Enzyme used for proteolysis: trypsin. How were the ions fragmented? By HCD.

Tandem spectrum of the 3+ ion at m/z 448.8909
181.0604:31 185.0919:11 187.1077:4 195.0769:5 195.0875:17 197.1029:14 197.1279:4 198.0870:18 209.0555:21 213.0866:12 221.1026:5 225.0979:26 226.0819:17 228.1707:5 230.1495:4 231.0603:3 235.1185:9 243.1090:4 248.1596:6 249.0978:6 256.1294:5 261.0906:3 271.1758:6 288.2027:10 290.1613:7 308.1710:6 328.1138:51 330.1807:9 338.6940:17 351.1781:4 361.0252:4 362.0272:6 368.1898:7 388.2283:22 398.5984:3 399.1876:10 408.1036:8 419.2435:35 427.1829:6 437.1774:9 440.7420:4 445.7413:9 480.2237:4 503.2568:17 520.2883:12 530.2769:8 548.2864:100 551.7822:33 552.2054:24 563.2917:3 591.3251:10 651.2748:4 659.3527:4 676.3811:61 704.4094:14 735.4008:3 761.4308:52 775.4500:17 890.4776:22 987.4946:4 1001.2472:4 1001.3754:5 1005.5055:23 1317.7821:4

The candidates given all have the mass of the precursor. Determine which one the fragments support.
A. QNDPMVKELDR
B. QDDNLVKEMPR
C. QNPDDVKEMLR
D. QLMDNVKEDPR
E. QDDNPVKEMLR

C, namely QNPDDVKEMLR.

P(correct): 0.99
Peak annotations:
internal PD-CO: 185.0919
internal PD: 213.0866
b2-H2O: 225.0979
b2-NH3: 226.0819
internal VK: 228.1707
internal DD: 231.0603
b2: 243.1090
internal EM: 261.0906
y2-NH3: 271.1758
y2: 288.2027
internal PDD: 328.1138
y5-NH3^2+: 330.1807
y5^2+: 338.6940
y9^3+: 368.1898
y6^2+: 388.2283
y3: 419.2435
internal PDDV: 427.1829
b4-H2O: 437.1774
y7^2+: 445.7413
y8^2+: 503.2568
y4-H2O: 530.2769
y4: 548.2864
y9^2+: 551.7822
b5-H2O: 552.2054
b6-H2O: 651.2748
y5-NH3: 659.3527
y5: 676.3811
y6: 775.4500
y7: 890.4776
y8-H2O: 987.4946
y8: 1005.5055